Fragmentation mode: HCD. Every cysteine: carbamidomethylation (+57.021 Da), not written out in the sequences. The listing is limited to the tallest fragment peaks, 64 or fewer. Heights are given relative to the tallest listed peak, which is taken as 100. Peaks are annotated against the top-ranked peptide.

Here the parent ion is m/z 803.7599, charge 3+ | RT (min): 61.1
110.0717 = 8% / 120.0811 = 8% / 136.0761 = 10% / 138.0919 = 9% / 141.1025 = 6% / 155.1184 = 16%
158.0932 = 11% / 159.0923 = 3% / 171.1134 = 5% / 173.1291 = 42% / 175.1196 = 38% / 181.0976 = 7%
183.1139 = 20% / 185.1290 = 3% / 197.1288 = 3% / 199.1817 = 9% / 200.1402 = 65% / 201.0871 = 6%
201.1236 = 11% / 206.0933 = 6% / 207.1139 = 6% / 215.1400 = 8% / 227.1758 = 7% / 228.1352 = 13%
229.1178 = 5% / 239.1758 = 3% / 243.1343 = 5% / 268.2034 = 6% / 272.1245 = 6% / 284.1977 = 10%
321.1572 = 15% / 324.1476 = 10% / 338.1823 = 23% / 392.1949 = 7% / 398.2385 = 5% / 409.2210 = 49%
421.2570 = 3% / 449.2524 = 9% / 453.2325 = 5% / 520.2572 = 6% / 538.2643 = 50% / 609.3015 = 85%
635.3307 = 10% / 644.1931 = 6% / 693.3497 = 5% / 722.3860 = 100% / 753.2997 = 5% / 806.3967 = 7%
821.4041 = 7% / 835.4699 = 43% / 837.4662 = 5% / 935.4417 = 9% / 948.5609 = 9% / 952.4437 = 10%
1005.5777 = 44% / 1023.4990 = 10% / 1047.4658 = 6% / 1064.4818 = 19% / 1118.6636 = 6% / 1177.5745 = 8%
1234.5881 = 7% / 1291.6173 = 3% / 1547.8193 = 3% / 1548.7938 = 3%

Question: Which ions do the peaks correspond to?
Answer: y1 = 175.1196, y2 = 338.1823, y3 = 409.2210, y4 = 538.2643, y5 = 609.3015, y6 = 722.3860, y7 = 835.4699, y8 = 948.5609, y9 = 1005.5777, y10 = 1118.6636, y14 = 1547.8193, b2 = 228.1352, b11 = 1291.6173, y1-17 = 158.0932, y2-17 = 321.1572, y3-17 = 392.1949, y4-18 = 520.2572, a2 = 200.1402, internal-IG = 171.1134, internal-LA = 185.1290, internal-TI-18 = 197.1288, internal-LL-28 = 199.1817, internal-AE = 201.0871, internal-TI = 215.1400, internal-LL = 227.1758, internal-EI = 243.1343, internal-AEA = 272.1245, internal-IGL = 284.1977, internal-HW = 324.1476, internal-PTIH = 449.2524, internal-PTIHW = 635.3307, immonium H = 110.0717, immonium Y = 136.0761, immonium W = 159.0923

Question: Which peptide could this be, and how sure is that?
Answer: NLPTIHWGNEEIGLLLAEAYR
How sure: 99%
Not ruled out: none

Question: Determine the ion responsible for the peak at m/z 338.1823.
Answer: Identity of m/z 338.1823: y2 - the last 2 residues (YR), charge 1+.